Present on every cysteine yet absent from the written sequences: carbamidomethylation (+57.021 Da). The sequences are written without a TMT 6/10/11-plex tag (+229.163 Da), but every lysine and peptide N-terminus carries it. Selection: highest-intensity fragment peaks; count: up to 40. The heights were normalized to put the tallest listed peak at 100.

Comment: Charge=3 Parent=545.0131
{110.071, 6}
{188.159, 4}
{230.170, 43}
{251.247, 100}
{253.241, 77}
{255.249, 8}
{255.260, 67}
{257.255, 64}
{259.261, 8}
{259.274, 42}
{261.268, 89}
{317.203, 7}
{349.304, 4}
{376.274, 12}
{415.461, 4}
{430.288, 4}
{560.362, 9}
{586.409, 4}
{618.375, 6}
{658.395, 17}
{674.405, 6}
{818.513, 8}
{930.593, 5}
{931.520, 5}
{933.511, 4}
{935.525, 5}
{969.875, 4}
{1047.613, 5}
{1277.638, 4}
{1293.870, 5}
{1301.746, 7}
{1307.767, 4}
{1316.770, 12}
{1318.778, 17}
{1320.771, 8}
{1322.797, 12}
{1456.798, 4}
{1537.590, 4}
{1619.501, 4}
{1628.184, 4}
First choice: SILDKNQK
Certainty: 90%
PTMs: only the fixed ones
Theoretical neutral mass: 1632.0179 Da
Bonds covered: 5 of 7
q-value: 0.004
From protein: Kinesin-like protein 6 (MGAL_10B076304, A0A8B6FW02)
Protein positions: 396-403
Protein's organism: Mytilus galloprovincialis
Residues the ladder does not order: L3-D4, N6-Q7
Assigned peaks: cleaved tag = 230.17; b1 = 317.20; y1 = 376.27; b2 = 430.29; y3 = 618.38; b4 = 658.40

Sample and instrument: Taxon: Mytilus galloprovincialis. Recorded for this sample: run type: fraction series; material: gills; mixed conditions: control, solvent control (acetone) and TDCPP 10 µg/L at 7 and 28 days; extract: high pH reversed-phase peptide fraction; fraction: fraction 7. Enzyme used for proteolysis: trypsin. MS/MS acquired on LTQ Orbitrap Elite.